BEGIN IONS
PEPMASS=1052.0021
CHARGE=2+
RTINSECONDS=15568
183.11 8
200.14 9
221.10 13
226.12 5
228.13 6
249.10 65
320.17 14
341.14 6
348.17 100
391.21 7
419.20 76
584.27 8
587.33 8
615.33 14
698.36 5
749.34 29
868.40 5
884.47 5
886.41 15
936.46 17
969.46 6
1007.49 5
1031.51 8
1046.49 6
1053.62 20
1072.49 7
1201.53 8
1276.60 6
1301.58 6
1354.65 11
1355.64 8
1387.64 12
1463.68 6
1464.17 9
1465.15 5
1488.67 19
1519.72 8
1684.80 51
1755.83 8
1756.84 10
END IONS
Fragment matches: 749.34 [y7], 886.41 [y8], 1072.49 [y9], 1201.53 [y10], 1387.64 [y12], 1488.67 [y13], 1684.80 [y15], 1755.83 [y16], 249.10 [b2], 348.17 [b3], 419.20 [b4], 615.33 [b6], 1031.51 [b10], 1354.65 [b12], 969.46 [b18²⁺], 868.40 [y8-H2O], 698.36 [b7-H2O], 884.47 [b9-H2O], 221.10 [a2], 320.17 [a3], 391.21 [a4], 587.33 [a6], 226.12 [internal PQ], 341.14 [internal PQD], 584.27 [internal PQDSGV], 1756.84 [y16 13C]
Potential peptides:
1. (pyro)-QHVAPVTSVEWHPQDSGVF [0.99]
Mods: cyclisation to pyroglutamate on the N-terminus; Formula: C96H135N25O29; Precursor mass error: +1.9 ppm; Intensity explained: 81%; Backbone bonds with an ion: 10 of 18; Protein match: Glutamate-rich WD repeat-containing protein 1 (GRWD1, Q9BQ67); Residues: 351-369; Stretches of unproven order: Q1-H2, P5-V6, S8-V9, P13-V18

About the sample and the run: This sample is of Homo sapiens origin. The sample: material: cell lysate tryptic digest; method: 1D RP UHPLC-MS/MS, 480 min gradient. Fragmentation method: HCD.